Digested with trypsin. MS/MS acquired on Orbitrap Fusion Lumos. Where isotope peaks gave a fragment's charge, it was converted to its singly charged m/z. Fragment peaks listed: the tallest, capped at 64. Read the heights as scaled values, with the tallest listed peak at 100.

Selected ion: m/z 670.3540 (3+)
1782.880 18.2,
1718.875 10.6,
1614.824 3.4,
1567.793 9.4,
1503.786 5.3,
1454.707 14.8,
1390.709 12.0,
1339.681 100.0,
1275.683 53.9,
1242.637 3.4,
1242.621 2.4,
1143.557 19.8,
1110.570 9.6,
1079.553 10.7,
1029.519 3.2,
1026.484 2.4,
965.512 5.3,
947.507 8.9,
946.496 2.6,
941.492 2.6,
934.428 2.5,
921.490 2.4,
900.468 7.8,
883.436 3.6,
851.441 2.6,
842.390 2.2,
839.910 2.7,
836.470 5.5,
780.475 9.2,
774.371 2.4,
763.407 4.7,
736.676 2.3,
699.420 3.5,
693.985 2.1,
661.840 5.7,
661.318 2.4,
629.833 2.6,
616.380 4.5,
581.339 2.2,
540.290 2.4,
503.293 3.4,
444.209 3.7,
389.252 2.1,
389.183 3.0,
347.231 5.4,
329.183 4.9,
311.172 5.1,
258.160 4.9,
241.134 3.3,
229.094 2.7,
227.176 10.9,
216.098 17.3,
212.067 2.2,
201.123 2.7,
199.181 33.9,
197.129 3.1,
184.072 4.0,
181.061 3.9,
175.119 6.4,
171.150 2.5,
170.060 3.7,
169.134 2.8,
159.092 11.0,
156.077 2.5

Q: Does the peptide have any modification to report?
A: Yes, the following: oxidation on M12.

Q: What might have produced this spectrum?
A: IISQLDPVNEHM[Oxidation]LNTIR
Est. probability: 0.99

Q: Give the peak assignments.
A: 169.13 [int. PV-CO]; 175.12 [y_1]; 197.13 [int. PV]; 199.18 [a_2]; 201.12 [int. IS]; 216.10 [int. SQ]; 227.18 [b_2]; 311.17 [int. PVN]; 329.18 [int. ISQ]; 389.25 [y_3]; 444.21 [int. SQLD]; 503.29 [y_4]; 616.38 [y_5]; 699.42 [y_6-CH4SO]; 763.41 [y_6]; 836.47 [y_7-CH4SO]; 839.91 [y_14-NH3++]; 900.47 [y_7]; 965.51 [y_8-CH4SO]; 1029.52 [y_8]; 1079.55 [y_9-CH4SO]; 1143.56 [y_9]; 1242.62 [y_10]; 1275.68 [y_11-CH4SO]; 1339.68 [y_11]; 1390.71 [y_12-CH4SO]; 1454.71 [y_12]; 1503.79 [y_13-CH4SO]; 1567.79 [y_13]; 1718.88 [y_15-CH4SO]; 1782.88 [y_15]

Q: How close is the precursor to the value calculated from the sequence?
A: Calculation gives m/z 670.3543, hence an error of -0.5 ppm.

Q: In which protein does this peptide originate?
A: ATP-dependent RNA helicase A (Dhx9, O70133), residues 1121 to 1137.

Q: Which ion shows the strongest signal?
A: The ion y_11 gives the peak at m/z 1339.681; it corresponds to the last 11 residues (PVNEHMLNTIR), charge 1+.